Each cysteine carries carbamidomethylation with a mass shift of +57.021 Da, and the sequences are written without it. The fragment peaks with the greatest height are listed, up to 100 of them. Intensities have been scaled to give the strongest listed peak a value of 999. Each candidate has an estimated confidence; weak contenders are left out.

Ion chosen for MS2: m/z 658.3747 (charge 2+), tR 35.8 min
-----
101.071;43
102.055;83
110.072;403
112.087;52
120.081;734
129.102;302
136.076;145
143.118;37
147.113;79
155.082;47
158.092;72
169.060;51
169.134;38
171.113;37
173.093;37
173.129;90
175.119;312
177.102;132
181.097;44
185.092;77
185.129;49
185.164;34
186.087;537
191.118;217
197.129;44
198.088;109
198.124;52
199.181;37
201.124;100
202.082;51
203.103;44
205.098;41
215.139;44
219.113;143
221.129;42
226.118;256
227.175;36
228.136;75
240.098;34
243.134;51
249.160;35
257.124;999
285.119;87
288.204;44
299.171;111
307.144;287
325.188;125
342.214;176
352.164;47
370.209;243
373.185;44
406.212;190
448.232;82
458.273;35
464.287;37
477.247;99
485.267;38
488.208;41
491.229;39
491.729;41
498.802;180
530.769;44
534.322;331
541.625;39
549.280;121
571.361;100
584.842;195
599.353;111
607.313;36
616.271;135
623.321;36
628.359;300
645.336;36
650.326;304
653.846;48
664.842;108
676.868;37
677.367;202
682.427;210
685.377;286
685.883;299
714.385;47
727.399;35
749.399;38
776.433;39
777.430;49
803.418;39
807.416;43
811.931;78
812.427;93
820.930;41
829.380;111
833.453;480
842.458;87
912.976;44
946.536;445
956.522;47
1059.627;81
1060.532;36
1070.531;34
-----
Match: ANAILGVSLAVCK (0.99)
Elemental formula: C57H102N16O17S
Share of listed intensity explained: 35%
Precursor neutral mass: 1314.735 Da
Residues the ladder does not order: A1-N2, S8-L9
Annotation:
- 129.10: y1-H2O
- 147.11: y1
- 158.09: a2
- 169.06: b2-NH3
- 186.09: b2
- 240.10: b3-NH3
- 257.12: b3
- 299.17: internal NAI
- 307.14: y2
- 342.21: a4
- 370.21: b4
- 406.21: y3
- 477.25: y4
- 677.37: y6
- 776.43: y7
- 833.45: y8
- 946.54: y9
- 1059.63: y10

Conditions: Species: Homo sapiens. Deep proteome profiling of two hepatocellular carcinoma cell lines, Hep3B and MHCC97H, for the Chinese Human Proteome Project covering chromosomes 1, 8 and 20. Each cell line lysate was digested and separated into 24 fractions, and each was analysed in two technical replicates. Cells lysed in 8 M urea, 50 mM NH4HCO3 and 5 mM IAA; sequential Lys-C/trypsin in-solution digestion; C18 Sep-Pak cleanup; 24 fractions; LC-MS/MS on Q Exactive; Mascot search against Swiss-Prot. Sample conditions: run type: fraction series; strain: Hep3B; material: cells; health: hepatocellular carcinoma; method: Q Exactive, data-dependent LC-MS/MS; fraction: fraction 16. Fragmentation = HCD.